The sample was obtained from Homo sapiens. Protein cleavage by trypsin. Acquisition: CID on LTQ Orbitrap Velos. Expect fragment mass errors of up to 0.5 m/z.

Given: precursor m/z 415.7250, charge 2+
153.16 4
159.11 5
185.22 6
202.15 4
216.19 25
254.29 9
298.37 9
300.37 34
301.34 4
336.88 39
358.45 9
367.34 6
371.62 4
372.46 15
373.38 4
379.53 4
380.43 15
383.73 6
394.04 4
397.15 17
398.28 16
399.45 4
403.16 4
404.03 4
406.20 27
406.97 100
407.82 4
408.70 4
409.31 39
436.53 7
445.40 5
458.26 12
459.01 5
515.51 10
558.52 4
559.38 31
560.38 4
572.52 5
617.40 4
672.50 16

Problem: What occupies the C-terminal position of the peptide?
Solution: Arginine, symbol R.

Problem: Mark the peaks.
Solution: 406.97 [precursor-H2O(2+)], 336.88 [y5(2+)], 559.38 [y4], 672.50 [y5], 380.43 [y6(2+)], 254.29 [b3-H2O], 298.37 [y2], 185.22 [y1], 159.11 [b2], 445.40 [y3], 560.38 [y4 isotope]

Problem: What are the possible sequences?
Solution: ASINM(ox)LR(+10) (prob. 99%)

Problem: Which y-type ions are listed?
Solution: y1, y2, y3, y4, y5 and y6.

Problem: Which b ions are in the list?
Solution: b2.

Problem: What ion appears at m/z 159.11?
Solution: For m/z 159.11, the assignment is b2: the first 2 residues (AS), charge 1+.

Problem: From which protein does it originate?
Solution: Large ribosomal subunit protein uL30 (RPL7, P18124), residues 128 to 134.